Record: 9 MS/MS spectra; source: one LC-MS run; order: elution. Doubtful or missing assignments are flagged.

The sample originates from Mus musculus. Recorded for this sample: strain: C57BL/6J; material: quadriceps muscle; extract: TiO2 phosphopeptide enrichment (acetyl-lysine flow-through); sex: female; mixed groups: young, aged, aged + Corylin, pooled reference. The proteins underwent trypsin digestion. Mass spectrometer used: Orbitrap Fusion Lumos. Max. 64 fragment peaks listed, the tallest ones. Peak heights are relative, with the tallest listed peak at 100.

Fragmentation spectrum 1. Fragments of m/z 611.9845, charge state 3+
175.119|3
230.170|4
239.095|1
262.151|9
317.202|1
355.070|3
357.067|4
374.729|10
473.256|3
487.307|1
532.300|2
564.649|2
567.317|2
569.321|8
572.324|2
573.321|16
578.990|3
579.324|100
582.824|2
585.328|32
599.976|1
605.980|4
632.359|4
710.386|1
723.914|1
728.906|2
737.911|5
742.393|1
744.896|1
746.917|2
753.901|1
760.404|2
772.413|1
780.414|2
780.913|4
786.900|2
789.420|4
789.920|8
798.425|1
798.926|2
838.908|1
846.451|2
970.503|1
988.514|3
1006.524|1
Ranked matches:
1. (+229.16)-SSS(+79.97)VTSIDK(+229.16)ESR	0.55
2. (+229.16)-SS(+79.97)SVTSIDK(+229.16)ESR	0.40
Peak identities for the first candidate: 175.119 (y1) | 230.170 (cleaved tag) | 262.151 (y2) | 317.202 (b1) | 374.729 (y4^2+) | 473.256 (b3-H3PO4) | 487.307 (internal K(+229.16)E) | 532.300 (y7^2+) | 572.324 (b4-H3PO4) | 579.324 (precursor-H3PO4^3+) | 582.824 (y8^2+) | 605.980 (precursor-H2O^3+) | 632.359 (y9^2+) | 710.386 (y11-H3PO4^2+) | 737.911 (b10-H3PO4^2+) | 760.404 (b6-H3PO4) | 786.900 (b10^2+) | 846.451 (y5-NH3) | 988.514 (b8-H3PO4)

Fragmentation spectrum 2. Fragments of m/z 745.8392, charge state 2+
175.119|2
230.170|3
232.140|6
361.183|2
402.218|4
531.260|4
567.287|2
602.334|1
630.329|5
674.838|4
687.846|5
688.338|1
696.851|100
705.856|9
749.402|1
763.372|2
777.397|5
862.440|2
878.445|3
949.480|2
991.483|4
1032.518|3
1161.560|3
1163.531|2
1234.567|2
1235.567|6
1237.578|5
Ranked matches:
1. (+229.16)-GDEVFTAT(+79.97)EGR	0.99
Matched intensity: 80%
Peak identities: 175.119 (y1) | 230.170 (cleaved tag) | 232.140 (y2) | 361.183 (y3) | 402.218 (b2) | 531.260 (b3) | 602.334 (a4) | 630.329 (b4) | 696.851 (precursor-H3PO4^2+) | 749.402 (a5) | 763.372 (y7-H3PO4) | 777.397 (b5) | 862.440 (y8-H3PO4) | 878.445 (b6) | 949.480 (b7) | 991.483 (y9-H3PO4) | 1032.518 (b8-H3PO4) | 1161.560 (b9-H3PO4)

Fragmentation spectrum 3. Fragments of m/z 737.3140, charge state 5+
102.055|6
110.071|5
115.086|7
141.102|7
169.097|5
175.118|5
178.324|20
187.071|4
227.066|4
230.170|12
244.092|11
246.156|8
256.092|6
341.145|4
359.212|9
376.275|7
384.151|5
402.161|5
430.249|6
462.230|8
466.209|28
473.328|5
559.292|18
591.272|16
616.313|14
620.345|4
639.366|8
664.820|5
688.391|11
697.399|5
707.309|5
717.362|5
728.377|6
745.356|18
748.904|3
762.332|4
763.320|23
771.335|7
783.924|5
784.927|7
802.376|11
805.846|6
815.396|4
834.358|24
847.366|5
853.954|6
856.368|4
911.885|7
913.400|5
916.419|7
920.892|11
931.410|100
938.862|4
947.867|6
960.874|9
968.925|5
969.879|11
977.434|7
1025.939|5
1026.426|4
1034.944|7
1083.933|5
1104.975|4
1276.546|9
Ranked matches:
1. (+229.16)-EAEGEGNTGSDHQS(+79.97)TELDGTQDAIPAGDESEAR	0.90
2. (+229.16)-EAEGEGNTGSDHQST(+79.97)ELDGTQDAIPAGDESEAR	0.05
Matched intensity: 75%
Peak identities for the first candidate: 102.055 (immonium E) | 110.071 (immonium H) | 141.102 (internal PA-CO) | 169.097 (internal PA) | 175.118 (y1) | 187.071 (internal EG) | 230.170 (cleaved tag) | 244.092 (internal QD) | 246.156 (y2) | 341.145 (internal PAGD) | 359.212 (b1) | 402.161 (internal EGNT) | 430.249 (b2) | 462.230 (y4) | 466.209 (y9^2+) | 559.292 (b3) | 591.272 (y5) | 616.313 (b4) | 707.309 (b12^2+) | 717.362 (a5) | 745.356 (b5) | 762.332 (b13-H2O^2+) | 763.320 (y7) | 771.335 (b13^2+) | 802.376 (b6) | 805.846 (b14-H3PO4^2+) | 834.358 (y8) | 856.368 (b15-H3PO4^2+) | 913.400 (y9-H2O) | 916.419 (b7) | 920.892 (b16-H3PO4^2+) | 931.410 (y9) | 960.874 (b16-H2O^2+) | 969.879 (b16^2+) | 977.434 (b17-H3PO4^2+) | 1026.426 (b17^2+) | 1034.944 (b18-H3PO4^2+) | 1083.933 (b18^2+) | 1276.546 (b11)

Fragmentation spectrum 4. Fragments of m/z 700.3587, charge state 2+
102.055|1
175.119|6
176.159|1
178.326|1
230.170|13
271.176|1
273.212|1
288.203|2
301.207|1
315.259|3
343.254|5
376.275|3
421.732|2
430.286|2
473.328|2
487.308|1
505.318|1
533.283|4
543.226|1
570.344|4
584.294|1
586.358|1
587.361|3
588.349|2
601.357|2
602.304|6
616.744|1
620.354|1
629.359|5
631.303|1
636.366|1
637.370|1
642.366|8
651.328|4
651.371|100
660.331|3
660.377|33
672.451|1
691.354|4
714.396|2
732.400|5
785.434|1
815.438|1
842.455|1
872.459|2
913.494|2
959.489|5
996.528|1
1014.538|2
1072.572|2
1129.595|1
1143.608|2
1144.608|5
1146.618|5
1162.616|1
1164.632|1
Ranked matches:
1. (+229.16)-LSGT(+79.97)GSAGATIR	0.99
Matched intensity: 59%
Peak identities: 175.119 (y1) | 230.170 (cleaved tag) | 271.176 (y2-NH3) | 288.203 (y2) | 315.259 (a1) | 343.254 (b1) | 430.286 (b2) | 487.308 (b3) | 570.344 (b4-H3PO4) | 588.349 (y6) | 651.371 (precursor-H3PO4^2+) | 691.354 (precursor-H2O^2+) | 714.396 (b6-H3PO4) | 732.400 (y8) | 785.434 (b7-H3PO4) | 815.438 (y9-H3PO4) | 842.455 (b8-H3PO4) | 872.459 (y10-H3PO4) | 913.494 (b9-H3PO4) | 959.489 (y11-H3PO4) | 1014.538 (b10-H3PO4)

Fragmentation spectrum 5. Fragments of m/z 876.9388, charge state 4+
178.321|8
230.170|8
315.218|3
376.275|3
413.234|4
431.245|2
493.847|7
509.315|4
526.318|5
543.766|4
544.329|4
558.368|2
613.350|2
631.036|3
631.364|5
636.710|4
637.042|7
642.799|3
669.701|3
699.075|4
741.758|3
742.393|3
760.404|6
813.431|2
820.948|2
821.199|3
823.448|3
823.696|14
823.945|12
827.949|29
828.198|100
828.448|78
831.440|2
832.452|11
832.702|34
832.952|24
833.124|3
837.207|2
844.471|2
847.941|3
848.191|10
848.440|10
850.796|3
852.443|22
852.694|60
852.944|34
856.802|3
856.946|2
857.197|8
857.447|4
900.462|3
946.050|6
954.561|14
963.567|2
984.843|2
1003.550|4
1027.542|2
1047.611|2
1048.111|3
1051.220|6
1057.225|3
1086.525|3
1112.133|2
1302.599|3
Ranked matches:
1. (+229.16)-GGSISEAS(+79.97)GEESVPLGDRGS(+79.97)QEK(+229.16)PRK(+229.16)	0.95
Matched intensity: 33%
Peak identities: 230.170 (cleaved tag) | 315.218 (y3^2+) | 376.275 (y1) | 413.234 (b3-H2O) | 431.245 (b3) | 493.847 (y4^2+) | 526.318 (b4-H2O) | 544.329 (b4) | 558.368 (y5^2+) | 613.350 (b5-H2O) | 631.364 (b5) | 742.393 (b6-H2O) | 760.404 (b6) | 813.431 (b7-H2O) | 831.440 (b7) | 852.443 (precursor-H3PO4^4+) | 852.694 (precursor-H3PO4^4+ 13C) | 852.944 (precursor-H3PO4^4+ 13C2) | 900.462 (b8-H3PO4) | 954.561 (y13-H3PO4^2+) | 1003.550 (y13^2+) | 1047.611 (y15-H3PO4^2+) | 1048.111 (y15-H3PO4^2+ 13C) | 1086.525 (b10-H3PO4) | 1112.133 (y16-H3PO4^2+) | 1302.599 (b12-H3PO4)

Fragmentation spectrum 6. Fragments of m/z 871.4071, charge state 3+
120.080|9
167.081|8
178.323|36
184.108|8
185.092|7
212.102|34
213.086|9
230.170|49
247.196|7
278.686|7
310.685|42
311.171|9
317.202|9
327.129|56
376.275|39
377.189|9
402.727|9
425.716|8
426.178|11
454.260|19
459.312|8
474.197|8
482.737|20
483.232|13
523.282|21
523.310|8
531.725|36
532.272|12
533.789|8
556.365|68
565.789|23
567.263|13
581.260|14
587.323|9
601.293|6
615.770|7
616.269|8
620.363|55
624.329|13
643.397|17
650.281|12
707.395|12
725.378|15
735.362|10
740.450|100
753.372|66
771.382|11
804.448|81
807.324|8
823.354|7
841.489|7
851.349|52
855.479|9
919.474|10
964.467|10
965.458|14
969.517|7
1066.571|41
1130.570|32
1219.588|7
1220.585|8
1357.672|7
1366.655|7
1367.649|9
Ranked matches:
1. (+229.16)-SHS(+79.97)TEPNVSSFPNDPSPM(+15.99)K(+229.16)	0.90
2. (+229.16)-SHST(+79.97)EPNVSSFPNDPSPM(+15.99)K(+229.16)	0.05
Matched intensity: 85%
Peak identities for the first candidate: 120.080 (immonium F) | 167.081 (internal PS-H2O) | 184.108 (internal PN-CO) | 185.092 (internal PS) | 212.102 (internal PN) | 213.086 (internal DP) | 230.170 (cleaved tag) | 278.686 (y3-CH4SO^2+) | 310.685 (y3^2+) | 311.171 (internal PNV) | 317.202 (b1) | 327.129 (internal PND) | 376.275 (y1) | 377.189 (b5-H3PO4^2+) | 402.727 (y5^2+) | 425.716 (b6-H3PO4^2+) | 426.178 (b5^2+) | 454.260 (b2) | 459.312 (y2-CH4SO) | 474.197 (internal FPND) | 482.737 (b7-H3PO4^2+) | 523.282 (b3-H3PO4) | 523.310 (y2) | 531.725 (b7^2+) | 532.272 (b8-H3PO4^2+) | 533.789 (y8-CH4SO^2+) | 556.365 (y3-CH4SO) | 565.789 (y8^2+) | 581.260 (b8^2+) | 615.770 (b9-H2O^2+) | 616.269 (b9-H2O^2+ 13C) | 620.363 (y3) | 624.329 (b4-H3PO4) | 643.397 (y4-CH4SO) | 707.395 (y4) | 740.450 (y5-CH4SO) | 753.372 (b5-H3PO4) | 804.448 (y5) | 823.354 (a5) | 851.349 (b5) | 855.479 (y6-CH4SO) | 919.474 (y6) | 964.467 (b7-H3PO4) | 969.517 (y7-CH4SO) | 1066.571 (y8-CH4SO) | 1130.570 (y8)

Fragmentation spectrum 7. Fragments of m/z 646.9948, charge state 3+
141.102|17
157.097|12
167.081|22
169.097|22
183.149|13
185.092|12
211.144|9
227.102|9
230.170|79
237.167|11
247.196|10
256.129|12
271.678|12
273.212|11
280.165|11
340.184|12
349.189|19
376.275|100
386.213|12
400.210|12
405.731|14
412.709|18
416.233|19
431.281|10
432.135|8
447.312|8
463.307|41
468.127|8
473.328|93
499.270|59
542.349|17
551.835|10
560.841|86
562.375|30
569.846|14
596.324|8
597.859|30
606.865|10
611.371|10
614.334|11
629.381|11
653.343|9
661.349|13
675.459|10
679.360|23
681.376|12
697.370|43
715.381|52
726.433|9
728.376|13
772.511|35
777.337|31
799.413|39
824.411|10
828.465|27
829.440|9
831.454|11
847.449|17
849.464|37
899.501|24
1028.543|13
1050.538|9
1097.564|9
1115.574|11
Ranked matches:
1. (+229.16)-DAPTTLAESPSS(+79.97)PK(+229.16)	0.90
Matched intensity: 41%
Peak identities: 230.170 (cleaved tag) | 237.167 (y2^2+) | 271.678 (y3-H3PO4^2+) | 376.275 (y1) | 412.709 (y5^2+) | 416.233 (b2) | 473.328 (y2) | 542.349 (y3-H3PO4) | 596.324 (b4-H2O) | 614.334 (b4) | 629.381 (y4-H3PO4) | 697.370 (b5-H2O) | 715.381 (b5) | 726.433 (y5-H3PO4) | 824.411 (y5) | 828.465 (b6) | 899.501 (b7) | 1028.543 (b8) | 1097.564 (b9-H2O) | 1115.574 (b9)

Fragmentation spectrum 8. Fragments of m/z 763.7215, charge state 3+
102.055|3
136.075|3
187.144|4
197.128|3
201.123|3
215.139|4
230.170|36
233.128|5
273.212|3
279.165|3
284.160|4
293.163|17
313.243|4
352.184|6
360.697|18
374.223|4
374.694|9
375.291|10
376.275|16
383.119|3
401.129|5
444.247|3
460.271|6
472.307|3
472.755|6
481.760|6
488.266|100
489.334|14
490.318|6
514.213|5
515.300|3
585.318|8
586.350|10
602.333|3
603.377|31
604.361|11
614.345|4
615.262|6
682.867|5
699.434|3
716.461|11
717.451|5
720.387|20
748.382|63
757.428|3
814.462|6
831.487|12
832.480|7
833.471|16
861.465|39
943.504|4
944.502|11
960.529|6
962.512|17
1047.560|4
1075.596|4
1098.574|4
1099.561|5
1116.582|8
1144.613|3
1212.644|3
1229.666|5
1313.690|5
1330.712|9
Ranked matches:
1. (+229.16)-SGNPYITLS(+79.97)SQDINNK(+229.16)	0.95
Matched intensity: 66%
Peak identities: 136.075 (immonium Y) | 187.144 (internal IT-CO) | 197.128 (internal IT-H2O) | 215.139 (internal IT) | 230.170 (cleaved tag) | 374.223 (b2) | 376.275 (y1) | 460.271 (a3) | 472.307 (y2-H2O) | 488.266 (b3) | 490.318 (y2) | 585.318 (b4) | 586.350 (y3-H2O) | 604.361 (y3) | 699.434 (y4-H2O) | 717.451 (y4) | 720.387 (a5) | 748.382 (b5) | 814.462 (y5-H2O) | 833.471 (a6) | 861.465 (b6) | 943.504 (y6-NH3) | 944.502 (b7-H2O) | 960.529 (y6) | 962.512 (b7) | 1047.560 (y7) | 1075.596 (b8) | 1116.582 (y8-H3PO4) | 1144.613 (b9-H3PO4) | 1229.666 (y9-H3PO4) | 1330.712 (y10-H3PO4)

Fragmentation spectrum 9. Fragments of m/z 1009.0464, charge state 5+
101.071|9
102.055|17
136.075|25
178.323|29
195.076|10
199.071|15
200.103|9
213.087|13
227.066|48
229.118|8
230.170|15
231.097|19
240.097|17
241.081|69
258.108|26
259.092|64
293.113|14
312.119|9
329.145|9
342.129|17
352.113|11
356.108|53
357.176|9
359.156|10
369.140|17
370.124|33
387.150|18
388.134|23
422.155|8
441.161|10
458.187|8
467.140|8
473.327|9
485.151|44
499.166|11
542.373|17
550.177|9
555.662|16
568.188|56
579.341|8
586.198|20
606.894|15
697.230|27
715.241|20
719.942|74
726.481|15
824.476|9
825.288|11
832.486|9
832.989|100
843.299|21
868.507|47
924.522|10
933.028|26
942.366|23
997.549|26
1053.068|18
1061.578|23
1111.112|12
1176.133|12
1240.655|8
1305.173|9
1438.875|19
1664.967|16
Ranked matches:
1. (+42.01)-S(+79.97)DEETEQVEEQYEEEEEAQEEEVQEEAPEPEEK(+229.16)PRPK(+229.16)	0.99
Matched intensity: 81%
Peak identities: 101.071 (immonium Q) | 102.055 (immonium E) | 136.075 (immonium Y) | 200.103 (internal AQ) | 213.087 (internal ET-H2O) | 227.066 (b2-H3PO4) | 229.118 (internal VE) | 230.170 (cleaved tag) | 231.097 (internal ET) | 240.097 (internal EQ-H2O) | 241.081 (internal EE-H2O) | 258.108 (internal EQ) | 259.092 (internal EE) | 293.113 (internal YE) | 329.145 (internal EAQ) | 356.108 (b3-H3PO4) | 357.176 (internal EQV) | 359.156 (internal TEQ) | 369.140 (internal EEQ-H2O) | 370.124 (internal EEE-H2O) | 387.150 (internal EEQ) | 388.134 (internal EEE) | 422.155 (internal YEE) | 458.187 (internal EEAQ) | 473.327 (y2) | 485.151 (b4-H3PO4) | 542.373 (y5^2+) | 555.662 (y10^3+) | 579.341 (y11^3+) | 586.198 (b5-H3PO4) | 606.894 (y6^2+) | 715.241 (b6-H3PO4) | 719.942 (y8^2+) | 726.481 (y4) | 824.476 (y10-NH3^2+) | 832.989 (y10^2+) | 843.299 (b7-H3PO4) | 868.507 (y11^2+) | 924.522 (y12-NH3^2+) | 933.028 (y12^2+) | 942.366 (b8-H3PO4) | 997.549 (y13^2+) | 1053.068 (y14-NH3^2+) | 1061.578 (y14^2+) | 1111.112 (y15^2+) | 1438.875 (y8) | 1664.967 (y10)